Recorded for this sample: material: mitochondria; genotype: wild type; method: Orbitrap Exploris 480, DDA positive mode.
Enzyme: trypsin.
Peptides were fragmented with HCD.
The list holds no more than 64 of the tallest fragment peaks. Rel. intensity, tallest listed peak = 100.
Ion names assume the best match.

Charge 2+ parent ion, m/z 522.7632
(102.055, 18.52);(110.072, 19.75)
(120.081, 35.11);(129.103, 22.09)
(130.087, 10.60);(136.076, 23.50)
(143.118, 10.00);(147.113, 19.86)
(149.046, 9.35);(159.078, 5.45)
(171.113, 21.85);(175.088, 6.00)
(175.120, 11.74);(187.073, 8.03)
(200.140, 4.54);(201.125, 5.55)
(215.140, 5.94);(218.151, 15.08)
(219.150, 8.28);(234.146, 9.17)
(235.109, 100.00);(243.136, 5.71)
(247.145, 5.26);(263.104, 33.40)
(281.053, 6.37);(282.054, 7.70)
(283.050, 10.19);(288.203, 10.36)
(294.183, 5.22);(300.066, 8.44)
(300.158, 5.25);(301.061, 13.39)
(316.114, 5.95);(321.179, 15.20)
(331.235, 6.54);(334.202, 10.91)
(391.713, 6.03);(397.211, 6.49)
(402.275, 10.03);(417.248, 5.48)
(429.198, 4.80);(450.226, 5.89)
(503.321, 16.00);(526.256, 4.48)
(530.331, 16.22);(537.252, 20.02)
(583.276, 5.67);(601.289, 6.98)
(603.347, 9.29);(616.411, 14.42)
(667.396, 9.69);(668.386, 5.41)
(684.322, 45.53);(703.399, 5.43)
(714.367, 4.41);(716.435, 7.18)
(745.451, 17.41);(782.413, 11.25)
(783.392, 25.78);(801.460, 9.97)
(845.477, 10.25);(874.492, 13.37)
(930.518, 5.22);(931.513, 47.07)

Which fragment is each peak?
{"175.120": "y1", "288.203": "y2", "417.248": "y3", "530.331": "y4", "667.396": "y5", "334.202": "y5++", "782.413": "y6", "391.713": "y6++", "263.104": "b2", "235.109": "a2", "102.055": "immonium E", "110.072": "immonium H", "120.081": "immonium F"}

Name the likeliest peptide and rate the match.
DFDHLELR - 99%
Likely co-fragmented peptide: LGEELTAIAK/2 at m/z 522.80, with y1 147.113, b2 171.113, y2 218.151, b3 300.158, y3 331.235, y4 402.275, b4 429.198, y5 503.321, b7 714.367, y7 745.451, y8 874.492, y9 931.513